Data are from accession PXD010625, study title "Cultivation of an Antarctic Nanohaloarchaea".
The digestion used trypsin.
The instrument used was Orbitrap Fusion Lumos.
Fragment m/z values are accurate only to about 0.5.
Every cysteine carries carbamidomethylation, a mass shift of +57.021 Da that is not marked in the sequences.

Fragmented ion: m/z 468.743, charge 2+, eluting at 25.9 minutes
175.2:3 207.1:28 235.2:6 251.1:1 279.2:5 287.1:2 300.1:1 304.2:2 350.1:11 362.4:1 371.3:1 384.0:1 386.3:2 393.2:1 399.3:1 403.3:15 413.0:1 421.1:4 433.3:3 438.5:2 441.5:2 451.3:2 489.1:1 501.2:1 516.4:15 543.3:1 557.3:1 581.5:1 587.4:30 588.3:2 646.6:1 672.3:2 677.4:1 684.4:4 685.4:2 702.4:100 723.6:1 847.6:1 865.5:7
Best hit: AYDAIVER
Match probability: 0.99
Modified residues: none
Molecular formula: C41H65N11O14
Monoisotopic mass: 935.4712 Da
Matched intensity: 87%
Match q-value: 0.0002
Neutral mass: 935.471 Da
Order not shown by the fragments: none
Fragment annotation: 702.4 (y6), 587.4 (y5), 207.1 (a2), 516.4 (y4), 403.3 (y3), 350.1 (b3), 865.5 (y7), 235.2 (b2), 684.4 (y6-H2O), 421.1 (b4), 175.2 (y1), 433.3 (y7++), 386.3 (y3-NH3), 588.3 (y5 isotope), 304.2 (y2)